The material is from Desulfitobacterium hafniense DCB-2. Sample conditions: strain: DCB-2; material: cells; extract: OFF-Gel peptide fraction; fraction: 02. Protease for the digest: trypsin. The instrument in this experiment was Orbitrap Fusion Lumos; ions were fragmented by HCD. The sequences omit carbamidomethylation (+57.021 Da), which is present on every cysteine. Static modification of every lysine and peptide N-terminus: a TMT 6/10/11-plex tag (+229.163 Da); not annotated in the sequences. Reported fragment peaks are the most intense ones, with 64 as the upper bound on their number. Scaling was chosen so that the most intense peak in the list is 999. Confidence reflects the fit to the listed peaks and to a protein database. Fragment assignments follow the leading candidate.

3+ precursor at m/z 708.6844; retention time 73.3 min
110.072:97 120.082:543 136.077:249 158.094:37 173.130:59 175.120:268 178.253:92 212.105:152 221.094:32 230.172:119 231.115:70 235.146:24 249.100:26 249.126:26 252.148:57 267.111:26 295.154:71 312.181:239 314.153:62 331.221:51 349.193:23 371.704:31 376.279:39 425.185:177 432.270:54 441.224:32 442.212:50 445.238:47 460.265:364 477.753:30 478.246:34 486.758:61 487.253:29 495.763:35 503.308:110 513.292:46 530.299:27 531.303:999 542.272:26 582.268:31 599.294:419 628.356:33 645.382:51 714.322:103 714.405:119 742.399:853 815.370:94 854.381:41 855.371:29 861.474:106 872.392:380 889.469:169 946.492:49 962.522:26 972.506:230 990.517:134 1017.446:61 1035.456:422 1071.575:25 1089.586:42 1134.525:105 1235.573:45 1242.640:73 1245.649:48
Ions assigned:
110.072 Imm-H
120.082 Imm-F
136.077 Imm-Y
158.094 y1-NH3
175.120 y1
212.105 int(PN)
221.094 int(YG)
230.172 cleaved tag
231.115 int(FT-H2O)
249.100 int(EH-H2O)
249.126 int(FT)
267.111 int(EH)
295.154 y2-NH3
312.181 y2
331.221 b1
432.270 a2
441.224 y3
460.265 b2
503.308 a3
513.292 b3-H2O
531.303 b3
542.272 y4
582.268 y5-NH3
599.294 y5
628.356 b4
714.322 y6
714.405 a5
742.399 b5
815.370 y7
854.381 y8-H2O
855.371 y8-NH3
861.474 a6
872.392 y8
889.469 b6
962.522 a7
972.506 b7-H2O
990.517 b7
1017.446 y9-H2O
1035.456 y9
1071.575 b8-H2O
1089.586 b8
1134.525 y10
1235.573 y11
Peptide call: TEAPNFTVYGTDGTEHR
Confidence: 0.99
Chemical formula: C89[13C]4H139N24[15N]O32 | Calculated mass: 2123.0123 Da | Bond coverage: 16 of 16 | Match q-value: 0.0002 | Organism: Desulfitobacterium hafniense | Order not shown by the fragments: none